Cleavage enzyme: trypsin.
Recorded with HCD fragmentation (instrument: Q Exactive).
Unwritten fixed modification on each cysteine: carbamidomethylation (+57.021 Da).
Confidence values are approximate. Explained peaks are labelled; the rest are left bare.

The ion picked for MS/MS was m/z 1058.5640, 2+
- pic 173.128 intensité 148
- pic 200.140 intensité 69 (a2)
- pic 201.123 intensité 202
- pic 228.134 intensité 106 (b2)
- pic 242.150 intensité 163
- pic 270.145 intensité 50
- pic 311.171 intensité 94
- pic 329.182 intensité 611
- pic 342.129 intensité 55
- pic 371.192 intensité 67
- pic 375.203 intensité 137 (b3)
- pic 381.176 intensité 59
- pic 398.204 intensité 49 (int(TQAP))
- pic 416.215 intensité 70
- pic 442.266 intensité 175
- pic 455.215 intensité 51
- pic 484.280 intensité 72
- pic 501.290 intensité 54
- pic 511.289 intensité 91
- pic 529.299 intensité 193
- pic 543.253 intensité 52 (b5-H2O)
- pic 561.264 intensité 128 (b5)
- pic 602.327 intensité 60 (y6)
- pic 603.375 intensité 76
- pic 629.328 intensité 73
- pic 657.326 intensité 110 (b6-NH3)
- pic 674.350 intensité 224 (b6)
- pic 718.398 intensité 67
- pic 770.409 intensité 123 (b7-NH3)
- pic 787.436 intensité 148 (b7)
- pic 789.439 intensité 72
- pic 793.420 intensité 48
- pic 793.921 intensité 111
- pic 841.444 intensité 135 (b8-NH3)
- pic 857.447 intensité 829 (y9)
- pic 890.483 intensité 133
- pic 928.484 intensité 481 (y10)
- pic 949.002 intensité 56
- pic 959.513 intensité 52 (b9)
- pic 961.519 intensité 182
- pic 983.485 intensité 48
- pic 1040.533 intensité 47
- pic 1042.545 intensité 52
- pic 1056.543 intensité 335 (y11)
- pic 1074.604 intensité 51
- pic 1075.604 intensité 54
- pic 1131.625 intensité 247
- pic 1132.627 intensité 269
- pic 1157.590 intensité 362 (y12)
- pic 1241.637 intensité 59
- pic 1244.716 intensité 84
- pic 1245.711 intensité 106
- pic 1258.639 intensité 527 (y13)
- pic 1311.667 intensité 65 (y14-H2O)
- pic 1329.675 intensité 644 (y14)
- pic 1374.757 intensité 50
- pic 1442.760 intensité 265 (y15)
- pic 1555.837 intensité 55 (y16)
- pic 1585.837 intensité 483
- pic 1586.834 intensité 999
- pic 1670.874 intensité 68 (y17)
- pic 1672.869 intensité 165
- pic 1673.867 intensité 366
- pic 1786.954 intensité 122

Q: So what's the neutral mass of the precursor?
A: 2115.113 Da, where the mass equals 2 times (m/z − 1.00728).

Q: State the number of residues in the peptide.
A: 21 amino acid residues.

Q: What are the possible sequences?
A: NLFADLLATTQAPSATATGPR - 90%
Likely co-fragmented peptide: SLQLSPDELGLATADLETLK, 2+, precursor 1057.57. Ions: b2 (201.123); b3 (329.182); b4 (442.266); b5 (529.299); y5 (603.375); y6 (718.398); y7 (789.439); y8 (890.483); y9 (961.519); y10 (1074.604); y11 (1131.625); y12 (1244.716); y15 (1585.837); y16 (1672.869)